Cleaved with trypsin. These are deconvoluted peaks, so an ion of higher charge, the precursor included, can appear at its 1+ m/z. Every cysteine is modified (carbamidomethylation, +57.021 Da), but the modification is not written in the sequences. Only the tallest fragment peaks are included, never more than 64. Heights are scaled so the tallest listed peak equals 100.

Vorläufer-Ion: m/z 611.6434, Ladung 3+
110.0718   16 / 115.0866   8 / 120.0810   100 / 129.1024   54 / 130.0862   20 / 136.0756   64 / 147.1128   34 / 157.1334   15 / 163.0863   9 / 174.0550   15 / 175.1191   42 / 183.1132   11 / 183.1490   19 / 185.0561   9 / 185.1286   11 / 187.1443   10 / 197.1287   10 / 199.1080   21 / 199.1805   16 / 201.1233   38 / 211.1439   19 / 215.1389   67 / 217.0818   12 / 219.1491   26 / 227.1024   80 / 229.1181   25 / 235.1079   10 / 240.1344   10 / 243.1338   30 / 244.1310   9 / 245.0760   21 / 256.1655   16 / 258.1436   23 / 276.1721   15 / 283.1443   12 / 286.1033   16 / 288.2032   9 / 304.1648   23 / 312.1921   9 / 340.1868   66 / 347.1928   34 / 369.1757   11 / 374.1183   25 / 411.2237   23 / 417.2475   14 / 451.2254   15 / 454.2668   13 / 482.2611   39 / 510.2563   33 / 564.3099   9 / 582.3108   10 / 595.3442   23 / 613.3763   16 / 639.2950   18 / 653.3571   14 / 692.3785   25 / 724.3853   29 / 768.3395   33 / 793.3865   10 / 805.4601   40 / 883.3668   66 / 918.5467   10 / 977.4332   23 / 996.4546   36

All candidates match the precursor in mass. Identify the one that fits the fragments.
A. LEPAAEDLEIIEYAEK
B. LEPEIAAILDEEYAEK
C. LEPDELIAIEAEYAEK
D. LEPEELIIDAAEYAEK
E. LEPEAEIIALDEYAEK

Which one? B, LEPEIAAILDEEYAEK. Matching the b and y ions to the spectrum gives 8 for A, 12 for B, 6 for C, 6 for D and 6 for E.

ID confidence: 0.99
Interpreted peaks:
147.1128: y1
347.1928: y3
510.2563: y4
639.2950: y5
768.3395: y6
883.3668: y7
996.4546: y8
243.1338: b2
340.1868: b3
582.3108: b5
653.3571: b6
724.3853: b7
129.1024: y1-H2O
130.0862: y1-NH3
258.1436: y2-H2O
215.1389: a2
312.1921: a3
256.1655: IAA internal
374.1183: DEE internal
411.2237: PEIA internal
482.2611: PEIAA internal
595.3442: PEIAAI internal
136.0756: imm. Y